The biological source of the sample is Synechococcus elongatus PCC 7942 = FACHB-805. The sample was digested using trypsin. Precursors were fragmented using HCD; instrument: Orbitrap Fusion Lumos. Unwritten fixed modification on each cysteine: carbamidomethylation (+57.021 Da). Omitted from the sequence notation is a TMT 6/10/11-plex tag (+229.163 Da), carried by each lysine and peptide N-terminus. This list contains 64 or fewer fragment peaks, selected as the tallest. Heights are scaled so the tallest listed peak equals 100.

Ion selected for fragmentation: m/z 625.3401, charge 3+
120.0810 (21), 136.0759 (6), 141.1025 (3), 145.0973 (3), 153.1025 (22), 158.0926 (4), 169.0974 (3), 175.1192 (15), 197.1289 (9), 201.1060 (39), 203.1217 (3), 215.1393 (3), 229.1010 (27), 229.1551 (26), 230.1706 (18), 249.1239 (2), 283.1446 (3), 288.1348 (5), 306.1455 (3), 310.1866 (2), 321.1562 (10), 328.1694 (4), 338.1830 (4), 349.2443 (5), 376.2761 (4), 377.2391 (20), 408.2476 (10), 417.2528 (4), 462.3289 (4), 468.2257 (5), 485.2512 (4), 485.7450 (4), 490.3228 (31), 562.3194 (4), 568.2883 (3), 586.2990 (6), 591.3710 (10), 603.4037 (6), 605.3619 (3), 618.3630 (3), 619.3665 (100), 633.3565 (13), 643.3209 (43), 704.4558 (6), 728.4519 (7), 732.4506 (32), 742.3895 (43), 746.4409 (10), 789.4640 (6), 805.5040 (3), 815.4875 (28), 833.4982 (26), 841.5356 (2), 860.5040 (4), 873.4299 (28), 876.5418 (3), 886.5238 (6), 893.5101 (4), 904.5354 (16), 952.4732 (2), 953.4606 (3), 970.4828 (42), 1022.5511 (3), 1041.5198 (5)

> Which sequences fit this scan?
FLEITAPMVGTFYR (prob. 99%)

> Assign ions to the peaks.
{"b3": 619.3665, "y6": 742.3895, "y5": 643.3209, "y8": 970.4828, "internal PM-CO": 201.1060, "b4": 732.4506, "b2": 490.3228, "b5-H2O": 815.4875, "y7": 873.4299, "internal PM": 229.1010, "b5": 833.4982, "imm F": 120.0810, "b1": 377.2391, "tag ion": 230.1706, "b6": 904.5354, "y1": 175.1192, "a3": 591.3710, "y2-NH3": 321.1562, "internal IT-H2O": 197.1289, "b6-H2O": 886.5238, "imm Y": 136.0759, "a4": 704.4558, "y4": 586.2990, "y9": 1041.5198, "y3-NH3": 468.2257, "internal MVG": 288.1348, "a1": 349.2443, "internal PMV": 328.1694, "y8++": 485.7450, "y3": 485.2512, "y2": 338.1830, "y1-NH3": 158.0926, "a2": 462.3289, "a5": 805.5040, "y8-NH3": 953.4606, "y4-H2O": 568.2883, "internal IT": 215.1393, "internal AP": 169.0974, "internal AP-CO": 141.1025, "a6": 876.5418, "internal GTF": 306.1455, "y8-H2O": 952.4732, "internal TF": 249.1239}